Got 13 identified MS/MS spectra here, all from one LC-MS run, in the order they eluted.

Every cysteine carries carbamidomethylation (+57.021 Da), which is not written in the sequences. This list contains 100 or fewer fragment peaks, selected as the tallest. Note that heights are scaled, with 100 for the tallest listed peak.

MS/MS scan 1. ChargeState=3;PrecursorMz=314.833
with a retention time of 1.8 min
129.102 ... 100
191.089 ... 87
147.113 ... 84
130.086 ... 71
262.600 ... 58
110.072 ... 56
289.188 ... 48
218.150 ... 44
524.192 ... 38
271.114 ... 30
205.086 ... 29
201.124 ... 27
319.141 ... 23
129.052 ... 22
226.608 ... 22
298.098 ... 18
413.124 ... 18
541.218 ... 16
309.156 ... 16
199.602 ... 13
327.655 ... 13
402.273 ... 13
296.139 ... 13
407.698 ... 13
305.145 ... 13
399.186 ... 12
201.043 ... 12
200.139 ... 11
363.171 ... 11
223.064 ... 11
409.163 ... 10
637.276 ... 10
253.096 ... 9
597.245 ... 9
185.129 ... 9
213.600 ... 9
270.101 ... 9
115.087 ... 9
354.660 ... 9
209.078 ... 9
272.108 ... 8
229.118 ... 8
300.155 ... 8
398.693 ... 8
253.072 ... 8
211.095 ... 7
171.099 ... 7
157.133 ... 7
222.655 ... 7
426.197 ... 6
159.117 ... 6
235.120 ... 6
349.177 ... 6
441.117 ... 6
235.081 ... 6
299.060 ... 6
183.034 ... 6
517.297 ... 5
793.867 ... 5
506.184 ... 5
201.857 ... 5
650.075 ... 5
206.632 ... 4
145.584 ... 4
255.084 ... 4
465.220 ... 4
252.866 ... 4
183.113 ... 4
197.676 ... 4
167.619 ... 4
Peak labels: 110.072 = immonium H, 129.102 = y1-H2O, 130.086 = y1-NH3, 147.113 = y1, 157.133 = LA-CO internal, 185.129 = LA internal, 200.139 = y2-H2O, 201.124 = y2-NH3, 205.086 = b3-NH3^2, 213.600 = b3^2, 218.150 = y2, 229.118 = DL internal, 253.096 = HD internal, 262.600 = b4-NH3^2, 270.101 = CH-CO internal, 271.114 = b4^2, 272.108 = b2-NH3, 289.188 = y3, 298.098 = CH internal, 300.155 = DLA internal, 309.156 = prec-NH3^3, 319.141 = b5-NH3^2, 327.655 = b5^2, 354.660 = b6-NH3^2, 363.171 = b6^2, 398.693 = b7^2, 399.186 = y7-NH3^2, 402.273 = y4, 407.698 = y7^2, 409.163 = b3-NH3, 413.124 = CHD internal, 426.197 = b3, 517.297 = y5, 524.192 = b4-NH3, 541.218 = b4, 637.276 = b5-NH3
Putative IDs:
1) KCHDLAAK, confident
Formula: C39H67N13O12S; Monoisotopic mass: 941.4753 Da; Cleavages seen: 6 of 7

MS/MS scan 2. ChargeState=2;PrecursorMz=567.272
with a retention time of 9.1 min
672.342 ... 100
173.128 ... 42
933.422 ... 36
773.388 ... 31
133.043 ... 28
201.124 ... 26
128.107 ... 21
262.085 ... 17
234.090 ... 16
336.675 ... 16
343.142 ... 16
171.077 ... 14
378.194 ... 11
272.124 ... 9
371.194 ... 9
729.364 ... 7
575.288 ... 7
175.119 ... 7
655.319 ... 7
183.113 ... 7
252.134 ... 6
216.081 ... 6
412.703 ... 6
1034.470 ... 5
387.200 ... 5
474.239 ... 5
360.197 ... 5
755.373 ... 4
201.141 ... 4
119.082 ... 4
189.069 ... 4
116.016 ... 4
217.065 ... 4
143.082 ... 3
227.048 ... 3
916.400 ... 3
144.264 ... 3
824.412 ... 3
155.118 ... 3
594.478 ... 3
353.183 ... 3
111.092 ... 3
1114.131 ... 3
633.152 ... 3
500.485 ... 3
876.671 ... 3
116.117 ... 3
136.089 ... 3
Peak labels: 133.043 = immonium C(cam), 173.128 = a2, 175.119 = y1, 183.113 = b2-H2O, 201.124 = b2, 234.090 = TC-CO internal, 262.085 = TC internal, 336.675 = y6^2, 343.142 = b3-H2O, 360.197 = y3, 378.194 = y7-H2O^2, 387.200 = y7^2, 474.239 = y4, 575.288 = y5, 655.319 = y6-NH3, 672.342 = y6, 755.373 = y7-H2O, 773.388 = y7, 916.400 = y8-NH3, 933.422 = y8, 1034.470 = y9
Putative IDs:
1) VTCTPTNGQR, confident
Formula: C44H76N16O17S; Monoisotopic mass: 1132.5295 Da; Cleavages seen: 8 of 9

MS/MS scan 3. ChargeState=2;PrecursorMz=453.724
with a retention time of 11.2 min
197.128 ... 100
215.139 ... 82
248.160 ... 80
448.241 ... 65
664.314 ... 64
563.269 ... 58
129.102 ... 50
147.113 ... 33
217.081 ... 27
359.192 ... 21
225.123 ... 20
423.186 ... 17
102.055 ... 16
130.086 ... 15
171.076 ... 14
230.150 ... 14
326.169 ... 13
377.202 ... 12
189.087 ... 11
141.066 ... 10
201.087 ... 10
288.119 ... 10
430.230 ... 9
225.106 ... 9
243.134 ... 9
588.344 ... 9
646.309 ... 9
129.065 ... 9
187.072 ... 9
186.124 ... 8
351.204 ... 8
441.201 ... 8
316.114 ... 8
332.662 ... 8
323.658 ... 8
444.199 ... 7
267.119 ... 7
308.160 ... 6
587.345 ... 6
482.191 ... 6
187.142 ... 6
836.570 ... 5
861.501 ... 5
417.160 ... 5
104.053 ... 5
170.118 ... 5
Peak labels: 102.055 = a1, 129.102 = y1-H2O, 130.086 = y1-NH3, 147.113 = y1, 187.072 = DA internal, 189.087 = TD-CO internal, 201.087 = AE internal, 215.139 = a2, 217.081 = TD internal, 225.123 = b2-H2O, 230.150 = y2-H2O, 243.134 = b2, 248.160 = y2, 288.119 = TDA internal, 316.114 = DAE internal, 323.658 = y6-H2O^2, 326.169 = b3-H2O, 332.662 = y6^2, 359.192 = y3-H2O, 377.202 = y3, 417.160 = TDAE internal, 430.230 = y4-H2O, 441.201 = b4-H2O, 448.241 = y4, 563.269 = y5, 646.309 = y6-H2O, 664.314 = y6
Putative IDs:
1) ELTDAETK, confident
Formula: C37H63N9O17; Monoisotopic mass: 905.4342 Da; Cleavages seen: 6 of 7

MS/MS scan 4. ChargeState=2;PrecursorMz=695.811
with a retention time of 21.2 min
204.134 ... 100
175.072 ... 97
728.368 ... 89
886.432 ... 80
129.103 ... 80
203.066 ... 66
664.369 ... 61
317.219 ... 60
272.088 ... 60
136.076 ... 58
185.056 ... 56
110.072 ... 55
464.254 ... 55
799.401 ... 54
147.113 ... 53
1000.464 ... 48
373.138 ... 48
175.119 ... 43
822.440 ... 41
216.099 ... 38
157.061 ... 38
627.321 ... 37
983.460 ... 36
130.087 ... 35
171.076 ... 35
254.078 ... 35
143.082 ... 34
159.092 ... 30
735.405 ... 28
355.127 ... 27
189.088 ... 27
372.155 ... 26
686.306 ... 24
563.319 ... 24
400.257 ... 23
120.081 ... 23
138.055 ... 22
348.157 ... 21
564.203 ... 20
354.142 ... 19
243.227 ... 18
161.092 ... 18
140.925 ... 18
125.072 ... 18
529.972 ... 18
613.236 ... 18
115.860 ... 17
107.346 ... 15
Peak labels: 129.103 = y1-H2O, 130.087 = y1-NH3, 136.076 = immonium Y, 147.113 = y1, 161.092 = ST-CO internal, 171.076 = ST-H2O internal, 175.072 = a2, 185.056 = b2-H2O, 189.088 = ST internal, 203.066 = b2, 204.134 = y2, 216.099 = TN internal, 272.088 = b3-H2O, 317.219 = y3, 373.138 = b4-H2O, 400.257 = y4-CH4SO, 464.254 = y4, 563.319 = y5-CH4SO, 627.321 = y5, 664.369 = y6-CH4SO, 728.368 = y6, 735.405 = y7-CH4SO, 799.401 = y7, 822.440 = y8-CH4SO, 886.432 = y8, 983.460 = y9-NH3, 1000.464 = y9
Putative IDs:
1) DSSTNSATYM[Oxidation]LGK, confident
Formula: C56H91N15O24S; Monoisotopic mass: 1389.6082 Da; Cleavages seen: 10 of 12

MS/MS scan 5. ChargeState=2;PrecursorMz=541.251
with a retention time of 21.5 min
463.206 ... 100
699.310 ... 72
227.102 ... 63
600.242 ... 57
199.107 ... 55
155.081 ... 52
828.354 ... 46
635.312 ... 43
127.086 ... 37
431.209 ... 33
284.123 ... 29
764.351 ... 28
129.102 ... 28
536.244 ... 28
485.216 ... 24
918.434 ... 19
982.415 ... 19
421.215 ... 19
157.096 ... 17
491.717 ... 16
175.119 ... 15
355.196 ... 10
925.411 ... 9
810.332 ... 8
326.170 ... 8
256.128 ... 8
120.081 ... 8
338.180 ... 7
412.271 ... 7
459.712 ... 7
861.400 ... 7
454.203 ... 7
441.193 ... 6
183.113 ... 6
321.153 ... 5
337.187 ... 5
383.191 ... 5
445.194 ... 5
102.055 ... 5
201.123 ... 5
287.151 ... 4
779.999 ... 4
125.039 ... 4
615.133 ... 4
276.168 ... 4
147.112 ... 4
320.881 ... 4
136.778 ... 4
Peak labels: 102.055 = immonium E, 127.086 = GP-CO internal, 129.102 = a2, 155.081 = GP internal, 157.096 = b2, 175.119 = y1, 199.107 = PE-CO internal, 227.102 = PE internal, 284.123 = GPE internal, 321.153 = y2-NH3, 326.170 = PEV internal, 338.180 = y2, 355.196 = a4, 383.191 = b4, 421.215 = y3-CH4SO, 431.209 = y7-CH4SO^2, 441.193 = PEVD internal, 454.203 = y7-H2O^2, 463.206 = y7^2, 485.216 = y3, 491.717 = y8^2, 536.244 = y4-CH4SO, 600.242 = y4, 635.312 = y5-CH4SO, 699.310 = y5, 764.351 = y6-CH4SO, 828.354 = y6, 918.434 = y8-CH4SO, 925.411 = y7
Putative IDs:
1) VGPEVDM[Oxidation]YR, confident
Formula: C46H72N12O16S; Monoisotopic mass: 1080.4910 Da; Cleavages seen: 8 of 8

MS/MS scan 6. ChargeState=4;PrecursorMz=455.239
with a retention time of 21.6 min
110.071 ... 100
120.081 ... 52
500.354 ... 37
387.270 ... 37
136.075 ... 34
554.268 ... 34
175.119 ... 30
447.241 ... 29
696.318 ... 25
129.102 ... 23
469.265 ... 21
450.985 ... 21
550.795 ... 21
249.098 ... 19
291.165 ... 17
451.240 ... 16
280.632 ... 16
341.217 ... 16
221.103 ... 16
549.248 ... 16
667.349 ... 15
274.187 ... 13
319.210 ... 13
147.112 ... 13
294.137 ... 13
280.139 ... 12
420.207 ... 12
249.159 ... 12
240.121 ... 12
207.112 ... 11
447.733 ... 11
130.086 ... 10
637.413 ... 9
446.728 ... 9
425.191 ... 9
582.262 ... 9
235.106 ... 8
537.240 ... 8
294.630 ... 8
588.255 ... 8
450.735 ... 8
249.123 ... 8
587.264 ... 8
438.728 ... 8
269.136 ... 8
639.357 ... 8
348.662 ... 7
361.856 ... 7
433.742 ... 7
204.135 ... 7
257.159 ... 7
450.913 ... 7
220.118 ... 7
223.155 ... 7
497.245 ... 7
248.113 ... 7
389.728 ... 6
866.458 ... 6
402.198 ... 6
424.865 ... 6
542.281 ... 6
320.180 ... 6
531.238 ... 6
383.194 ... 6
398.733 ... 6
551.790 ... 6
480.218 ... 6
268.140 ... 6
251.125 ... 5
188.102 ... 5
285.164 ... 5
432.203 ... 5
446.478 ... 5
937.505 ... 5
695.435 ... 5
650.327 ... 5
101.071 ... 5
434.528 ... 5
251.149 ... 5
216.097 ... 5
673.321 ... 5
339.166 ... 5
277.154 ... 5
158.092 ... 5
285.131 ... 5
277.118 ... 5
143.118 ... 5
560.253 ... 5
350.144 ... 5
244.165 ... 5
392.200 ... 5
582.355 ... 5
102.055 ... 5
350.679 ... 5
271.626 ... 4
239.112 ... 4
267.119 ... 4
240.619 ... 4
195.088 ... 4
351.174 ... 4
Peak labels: 101.071 = a1, 110.071 = immonium H, 136.075 = immonium Y, 158.092 = y1-NH3, 175.119 = y1, 207.112 = YA-CO internal, 221.103 = HT-H2O internal, 223.155 = HL-CO internal, 235.106 = YA internal, 239.112 = HT internal, 248.113 = b2-H2O, 249.098 = b2-NH3, 249.159 = LY-CO internal, 251.149 = HL internal, 257.159 = y2-NH3, 274.187 = y2, 277.154 = LY internal, 294.137 = b5-H2O^2, 294.630 = b5-NH3^2, 319.210 = y5^2, 350.144 = b3-NH3, 350.679 = b6-H2O^2, 351.174 = b6-NH3^2, 387.270 = y3, 433.742 = y7^2, 450.735 = prec-H2O^4, 450.913 = y11^3, 450.985 = prec-NH3^4, 451.240 = prec-NH3^4 M+1, 469.265 = y8^2, 480.218 = NDHL internal, 500.354 = y4, 542.281 = y9-NH3^2, 550.795 = y9^2, 582.262 = b10-H2O^2, 587.264 = b5-H2O, 588.255 = b5-NH3, 637.413 = y5, 667.349 = y11-NH3^2
Putative IDs:
1) QHTTHLYANDHLIVR, confident
Formula: C80H124N26O23; Monoisotopic mass: 1816.9333 Da; Cleavages seen: 9 of 14

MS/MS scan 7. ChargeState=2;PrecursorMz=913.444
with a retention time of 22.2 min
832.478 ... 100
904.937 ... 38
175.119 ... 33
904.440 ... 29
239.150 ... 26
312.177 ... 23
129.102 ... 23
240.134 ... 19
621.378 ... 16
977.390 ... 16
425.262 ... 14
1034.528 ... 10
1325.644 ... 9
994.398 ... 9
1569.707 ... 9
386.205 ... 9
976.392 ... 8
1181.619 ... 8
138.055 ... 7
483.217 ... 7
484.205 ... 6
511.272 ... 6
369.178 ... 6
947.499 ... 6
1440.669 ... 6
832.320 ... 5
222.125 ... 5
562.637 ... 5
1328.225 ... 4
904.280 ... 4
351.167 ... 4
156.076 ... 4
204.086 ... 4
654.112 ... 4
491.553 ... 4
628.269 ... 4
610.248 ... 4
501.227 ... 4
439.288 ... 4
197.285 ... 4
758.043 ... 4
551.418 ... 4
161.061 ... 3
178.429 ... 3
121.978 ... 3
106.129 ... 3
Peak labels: 175.119 = y1, 239.150 = b2-H2O, 240.134 = b2-NH3, 312.177 = y2, 369.178 = b3-NH3, 386.205 = b3, 425.262 = y3, 483.217 = b4-H2O, 484.205 = b4-NH3, 501.227 = b4, 621.378 = y5, 628.269 = b6-NH3, 832.478 = y7, 904.440 = prec-H2O^2, 904.937 = prec-NH3^2, 947.499 = y8, 976.392 = b9-H2O, 977.390 = b9-NH3, 994.398 = b9, 1034.528 = y9, 1181.619 = y10, 1325.644 = y12, 1440.669 = y13, 1569.707 = y14
Putative IDs:
1) QKEDGSFSDPNPVIHR, confident
Formula: C78H120N24O27; Monoisotopic mass: 1824.8755 Da; Cleavages seen: 11 of 15

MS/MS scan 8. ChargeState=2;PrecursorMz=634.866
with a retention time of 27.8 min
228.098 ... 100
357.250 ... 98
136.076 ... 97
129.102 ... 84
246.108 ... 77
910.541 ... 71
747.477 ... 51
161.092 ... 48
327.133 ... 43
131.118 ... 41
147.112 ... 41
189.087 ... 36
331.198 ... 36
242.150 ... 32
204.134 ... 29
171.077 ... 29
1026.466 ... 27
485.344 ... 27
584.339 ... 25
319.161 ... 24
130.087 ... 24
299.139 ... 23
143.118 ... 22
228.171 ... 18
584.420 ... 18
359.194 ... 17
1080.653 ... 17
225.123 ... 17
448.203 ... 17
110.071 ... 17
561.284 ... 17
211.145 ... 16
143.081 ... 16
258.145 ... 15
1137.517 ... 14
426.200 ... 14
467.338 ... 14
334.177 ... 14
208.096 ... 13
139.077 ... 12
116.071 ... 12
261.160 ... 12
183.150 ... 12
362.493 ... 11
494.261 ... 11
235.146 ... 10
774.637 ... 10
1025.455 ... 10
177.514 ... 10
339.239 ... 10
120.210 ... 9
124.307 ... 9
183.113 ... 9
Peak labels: 129.102 = y1-H2O, 130.087 = y1-NH3, 136.076 = immonium Y, 147.112 = y1, 161.092 = a2, 171.077 = b2-H2O, 183.150 = PL-CO internal, 189.087 = b2, 211.145 = PL internal, 228.098 = b3-H2O, 228.171 = VK internal, 246.108 = b3, 258.145 = SGL internal, 299.139 = YY-CO internal, 327.133 = YY internal, 331.198 = a4, 334.177 = GLY internal, 339.239 = y3-H2O, 357.250 = y3, 359.194 = b4, 426.200 = YYV internal, 467.338 = y4-H2O, 485.344 = y4, 584.339 = y10^2, 584.420 = y5, 747.477 = y6, 910.541 = y7, 1080.653 = y9
Putative IDs:
1) TSGLYYVKPLK, confident
Formula: C61H97N13O16; Monoisotopic mass: 1267.7176 Da; Cleavages seen: 9 of 10

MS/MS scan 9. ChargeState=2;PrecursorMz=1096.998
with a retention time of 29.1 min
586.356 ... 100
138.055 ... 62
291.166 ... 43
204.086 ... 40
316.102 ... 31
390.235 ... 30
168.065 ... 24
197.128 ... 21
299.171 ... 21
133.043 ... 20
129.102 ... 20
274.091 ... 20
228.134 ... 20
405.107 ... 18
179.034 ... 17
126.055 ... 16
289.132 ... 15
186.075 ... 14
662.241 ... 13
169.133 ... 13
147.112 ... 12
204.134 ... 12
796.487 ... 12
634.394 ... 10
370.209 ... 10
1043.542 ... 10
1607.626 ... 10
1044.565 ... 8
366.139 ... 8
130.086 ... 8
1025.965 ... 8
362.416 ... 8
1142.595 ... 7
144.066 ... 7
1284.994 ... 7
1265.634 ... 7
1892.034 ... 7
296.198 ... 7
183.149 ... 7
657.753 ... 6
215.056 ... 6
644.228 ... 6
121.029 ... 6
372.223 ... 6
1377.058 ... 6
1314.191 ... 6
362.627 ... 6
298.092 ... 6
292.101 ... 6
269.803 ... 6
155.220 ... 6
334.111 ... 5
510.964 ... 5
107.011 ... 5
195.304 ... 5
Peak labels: 129.102 = y1-H2O, 130.086 = y1-NH3, 133.043 = immonium C(cam), 147.112 = y1, 204.134 = y2, 291.166 = y3, 296.198 = PVV internal, 372.223 = y4-H2O, 390.235 = y4, 405.107 = b3, 586.356 = y6, 644.228 = b5-H2O, 662.241 = b5, 796.487 = y8, 1043.542 = y10, 1607.626 = b13
Putative IDs:
1) DECKEQCTVSCPIPVVSGK, confident
Formula: C89H149N25O33S3; Monoisotopic mass: 2191.9912 Da; Cleavages seen: 9 of 18

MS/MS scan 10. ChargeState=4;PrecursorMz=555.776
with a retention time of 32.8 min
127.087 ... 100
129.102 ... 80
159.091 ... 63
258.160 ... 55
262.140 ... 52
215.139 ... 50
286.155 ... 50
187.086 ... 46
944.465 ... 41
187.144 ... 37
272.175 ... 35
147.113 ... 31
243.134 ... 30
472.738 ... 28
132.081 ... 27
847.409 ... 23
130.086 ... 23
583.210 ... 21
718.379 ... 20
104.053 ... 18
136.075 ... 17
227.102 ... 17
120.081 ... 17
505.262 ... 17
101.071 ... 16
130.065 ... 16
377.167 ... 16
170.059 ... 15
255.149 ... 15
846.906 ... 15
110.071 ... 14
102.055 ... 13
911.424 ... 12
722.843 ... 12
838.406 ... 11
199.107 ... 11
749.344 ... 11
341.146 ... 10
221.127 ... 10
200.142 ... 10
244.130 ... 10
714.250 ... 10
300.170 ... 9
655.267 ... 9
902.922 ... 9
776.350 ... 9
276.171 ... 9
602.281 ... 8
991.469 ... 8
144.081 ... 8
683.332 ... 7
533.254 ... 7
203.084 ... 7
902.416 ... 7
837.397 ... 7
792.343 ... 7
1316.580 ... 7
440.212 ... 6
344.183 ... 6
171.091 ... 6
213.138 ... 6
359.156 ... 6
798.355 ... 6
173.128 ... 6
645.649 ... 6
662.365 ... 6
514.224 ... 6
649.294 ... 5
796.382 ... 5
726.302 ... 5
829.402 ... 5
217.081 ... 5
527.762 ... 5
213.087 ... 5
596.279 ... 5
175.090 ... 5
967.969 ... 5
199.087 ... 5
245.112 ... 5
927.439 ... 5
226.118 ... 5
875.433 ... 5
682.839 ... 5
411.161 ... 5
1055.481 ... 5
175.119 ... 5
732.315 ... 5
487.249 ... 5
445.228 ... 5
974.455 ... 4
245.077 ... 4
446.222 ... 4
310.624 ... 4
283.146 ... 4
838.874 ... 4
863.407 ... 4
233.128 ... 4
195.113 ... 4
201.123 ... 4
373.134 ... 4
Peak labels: 101.071 = immonium Q, 102.055 = immonium E, 120.081 = immonium F, 129.102 = y1-H2O, 130.086 = y1-NH3, 147.113 = y1, 159.091 = immonium W, 244.130 = y2-H2O, 245.112 = y2-NH3, 258.160 = a2, 262.140 = y2, 283.146 = y7^3, 286.155 = b2, 341.146 = PEN internal, 344.183 = LET internal, 359.156 = y3-H2O, 373.134 = DEQ internal, 377.167 = y3, 440.212 = PENV internal, 472.738 = y8^2, 487.249 = y4-H2O, 505.262 = y4, 527.762 = y9-H2O^2, 645.649 = y16^3, 683.332 = PENVKD internal, 718.379 = y6, 722.843 = y12^2, 796.382 = y13^2, 829.402 = y7-H2O, 846.906 = y14^2, 847.409 = y7, 902.416 = y15-H2O^2, 902.922 = y15-NH3^2, 911.424 = y15^2, 927.439 = y8-NH3, 944.465 = y8, 967.969 = y16^2, 1316.580 = y11
Putative IDs:
1) VWLETFKDEQPENVKDDK, confident
Formula: C99H150N24O34; Monoisotopic mass: 2219.0746 Da; Cleavages seen: 13 of 17

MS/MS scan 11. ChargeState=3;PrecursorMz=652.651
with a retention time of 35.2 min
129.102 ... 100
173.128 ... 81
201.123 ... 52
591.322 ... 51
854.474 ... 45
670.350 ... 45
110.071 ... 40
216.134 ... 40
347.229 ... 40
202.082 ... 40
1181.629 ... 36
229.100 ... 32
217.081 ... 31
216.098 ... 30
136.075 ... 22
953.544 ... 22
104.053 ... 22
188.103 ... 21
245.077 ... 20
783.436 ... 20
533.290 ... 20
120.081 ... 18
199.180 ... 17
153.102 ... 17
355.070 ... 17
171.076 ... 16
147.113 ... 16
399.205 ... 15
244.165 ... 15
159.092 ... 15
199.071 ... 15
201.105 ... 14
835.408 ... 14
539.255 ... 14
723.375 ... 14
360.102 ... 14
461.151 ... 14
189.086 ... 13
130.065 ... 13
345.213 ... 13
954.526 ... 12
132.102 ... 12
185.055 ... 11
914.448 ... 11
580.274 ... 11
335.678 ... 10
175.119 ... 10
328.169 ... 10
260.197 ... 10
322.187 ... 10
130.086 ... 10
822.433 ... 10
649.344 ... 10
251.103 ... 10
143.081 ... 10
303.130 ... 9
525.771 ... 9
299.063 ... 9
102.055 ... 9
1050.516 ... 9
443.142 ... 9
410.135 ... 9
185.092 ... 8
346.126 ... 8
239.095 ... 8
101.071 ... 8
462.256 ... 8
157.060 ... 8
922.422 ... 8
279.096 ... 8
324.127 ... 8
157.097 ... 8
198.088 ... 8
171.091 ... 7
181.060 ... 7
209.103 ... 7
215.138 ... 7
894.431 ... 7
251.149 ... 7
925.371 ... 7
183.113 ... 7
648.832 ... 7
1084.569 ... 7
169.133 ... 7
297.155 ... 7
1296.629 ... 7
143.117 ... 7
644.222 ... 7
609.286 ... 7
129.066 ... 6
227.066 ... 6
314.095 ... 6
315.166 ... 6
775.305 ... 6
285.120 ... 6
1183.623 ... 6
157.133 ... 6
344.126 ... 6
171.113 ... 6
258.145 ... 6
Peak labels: 102.055 = immonium E, 104.053 = immonium M, 110.071 = immonium H, 132.102 = y1, 173.128 = a2, 183.113 = b2-H2O, 201.123 = b2, 258.145 = y5-H2O^2, 260.197 = y2, 285.120 = SNT-H2O internal, 297.155 = b3-H2O, 303.130 = SNT internal, 315.166 = b3, 322.187 = AIH internal, 324.127 = HAD internal, 328.169 = PMV internal, 335.678 = y6^2, 344.126 = DPM internal, 346.126 = TDE internal, 347.229 = y3, 360.102 = DED internal, 399.205 = PMVA internal, 461.151 = TDED internal, 462.256 = y4, 533.290 = y5, 591.322 = y11^2, 648.832 = y12^2, 670.350 = y6, 775.305 = b7, 783.436 = y7, 854.474 = y8, 953.544 = y9, 1084.569 = y10, 1181.629 = y11
Putative IDs:
1) ISNTDEDPMVAIHADSKL, confident
Formula: C82H134N22O31S; Monoisotopic mass: 1954.9306 Da; Cleavages seen: 14 of 17

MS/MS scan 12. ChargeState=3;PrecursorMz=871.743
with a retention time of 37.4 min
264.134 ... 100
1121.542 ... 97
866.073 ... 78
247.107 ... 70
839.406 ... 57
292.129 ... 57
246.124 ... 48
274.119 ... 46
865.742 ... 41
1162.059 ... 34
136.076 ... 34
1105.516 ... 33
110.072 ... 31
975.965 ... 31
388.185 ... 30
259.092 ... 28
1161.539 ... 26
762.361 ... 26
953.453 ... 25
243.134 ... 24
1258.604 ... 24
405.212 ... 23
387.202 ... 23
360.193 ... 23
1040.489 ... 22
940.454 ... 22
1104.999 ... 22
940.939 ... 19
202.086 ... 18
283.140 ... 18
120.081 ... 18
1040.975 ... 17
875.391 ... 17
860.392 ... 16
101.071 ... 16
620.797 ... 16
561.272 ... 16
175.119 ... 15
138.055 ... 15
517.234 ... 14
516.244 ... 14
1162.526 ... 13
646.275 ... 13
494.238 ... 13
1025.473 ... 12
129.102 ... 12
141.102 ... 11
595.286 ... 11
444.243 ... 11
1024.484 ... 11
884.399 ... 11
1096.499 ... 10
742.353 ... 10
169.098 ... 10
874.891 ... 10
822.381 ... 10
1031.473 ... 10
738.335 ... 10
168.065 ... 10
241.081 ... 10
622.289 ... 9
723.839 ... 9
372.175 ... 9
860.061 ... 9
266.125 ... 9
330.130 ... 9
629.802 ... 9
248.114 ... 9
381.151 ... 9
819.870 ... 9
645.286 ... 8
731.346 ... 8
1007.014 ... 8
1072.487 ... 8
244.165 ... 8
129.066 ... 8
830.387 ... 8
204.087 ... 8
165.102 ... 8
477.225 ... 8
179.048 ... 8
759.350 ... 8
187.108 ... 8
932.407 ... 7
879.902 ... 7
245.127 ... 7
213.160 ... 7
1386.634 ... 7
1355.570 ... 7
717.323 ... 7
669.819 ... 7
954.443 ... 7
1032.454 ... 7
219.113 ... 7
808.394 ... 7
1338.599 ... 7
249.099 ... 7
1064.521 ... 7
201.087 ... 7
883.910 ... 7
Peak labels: 101.071 = a1, 110.072 = immonium H, 120.081 = immonium F, 136.076 = immonium Y, 141.102 = PA-CO internal, 169.098 = PA internal, 175.119 = y1, 201.087 = EA internal, 241.081 = EE-H2O internal, 243.134 = IE internal, 245.127 = y2-NH3, 259.092 = EE internal, 264.134 = a2, 266.125 = HQ internal, 274.119 = b2-H2O, 283.140 = PAN internal, 292.129 = b2, 330.130 = EEA internal, 372.175 = IEE internal, 381.151 = QDH internal, 387.202 = b3-H2O, 388.185 = b3-NH3, 405.212 = b3, 477.225 = y8^2, 494.238 = y4, 516.244 = b4-H2O, 517.234 = b4-NH3, 561.272 = y10^2, 595.286 = y5, 620.797 = y11-H2O^2, 629.802 = y11^2, 645.286 = b5-H2O, 646.275 = b5-NH3, 738.335 = b12-NH3^2, 742.353 = y6, 762.361 = y13^2, 819.870 = y14^2, 822.381 = y7-NH3, 830.387 = b7-NH3, 839.406 = y7, 865.742 = prec-H2O^3, 866.073 = prec-NH3^3, 874.891 = y15-H2O^2, 875.391 = y15-NH3^2, 883.910 = y15^2, 940.454 = y16^2, 953.453 = y8, 975.965 = y17^2, 1024.484 = y9, 1031.473 = y18-H2O^2, 1040.489 = y18^2, 1072.487 = b9-H2O, 1096.499 = y19-NH3^2, 1104.999 = y19^2, 1121.542 = y10, 1161.539 = y20^2, 1258.604 = y11, 1338.599 = b11-NH3, 1386.634 = y12
Putative IDs:
1) QYIEEALQDHQHPANPFTTMSR, confident
Formula: C113H169N33O37S; Monoisotopic mass: 2612.2078 Da; Cleavages seen: 18 of 21

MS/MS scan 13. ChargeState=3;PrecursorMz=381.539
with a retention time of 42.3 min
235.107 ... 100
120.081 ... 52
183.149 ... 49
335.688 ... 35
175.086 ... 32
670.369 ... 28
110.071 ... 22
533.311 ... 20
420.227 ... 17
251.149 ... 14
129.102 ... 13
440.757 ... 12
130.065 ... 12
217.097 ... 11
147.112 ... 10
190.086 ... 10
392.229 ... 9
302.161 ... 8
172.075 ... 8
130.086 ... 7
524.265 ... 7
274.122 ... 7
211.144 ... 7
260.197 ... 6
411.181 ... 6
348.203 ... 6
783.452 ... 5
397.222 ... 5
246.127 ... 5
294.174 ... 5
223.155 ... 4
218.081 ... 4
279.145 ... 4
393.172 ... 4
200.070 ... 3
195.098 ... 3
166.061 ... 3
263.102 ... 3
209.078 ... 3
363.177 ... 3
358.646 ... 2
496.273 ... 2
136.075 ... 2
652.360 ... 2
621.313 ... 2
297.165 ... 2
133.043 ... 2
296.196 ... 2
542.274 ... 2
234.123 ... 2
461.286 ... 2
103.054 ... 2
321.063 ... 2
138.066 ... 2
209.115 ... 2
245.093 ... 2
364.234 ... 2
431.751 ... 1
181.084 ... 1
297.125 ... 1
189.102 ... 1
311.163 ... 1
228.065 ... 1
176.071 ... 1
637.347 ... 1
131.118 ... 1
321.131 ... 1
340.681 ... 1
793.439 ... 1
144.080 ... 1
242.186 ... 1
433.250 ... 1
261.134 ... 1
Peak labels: 110.071 = immonium H, 120.081 = immonium F, 129.102 = y1-H2O, 130.086 = y1-NH3, 133.043 = immonium C(cam), 147.112 = y1, 183.149 = PI-CO internal, 211.144 = PI internal, 223.155 = IH-CO internal, 235.107 = a2, 242.186 = y2-H2O, 245.093 = b2-H2O, 246.127 = LC-CO internal, 251.149 = IH internal, 260.197 = y2, 263.102 = b2, 274.122 = LC internal, 294.174 = y7^3, 335.688 = y5^2, 348.203 = PIH internal, 364.234 = IHL internal, 392.229 = y6^2, 411.181 = HLC internal, 420.227 = y3, 440.757 = y7^2, 461.286 = PIHL internal, 524.265 = IHLC internal, 533.311 = y4, 621.313 = PIHLC internal, 670.369 = y5, 783.452 = y6
Putative IDs:
1) DFPIHLCLK, confident
Formula: C53H83N13O13S; Monoisotopic mass: 1141.5954 Da; Cleavages seen: 7 of 8

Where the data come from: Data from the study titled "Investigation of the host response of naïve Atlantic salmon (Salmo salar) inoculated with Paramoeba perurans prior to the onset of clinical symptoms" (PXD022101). The specimen is from Salmo salar. Experimental condition: material: blood serum. Peptides were generated by digestion with trypsin. These are HCD spectra acquired on Q Exactive.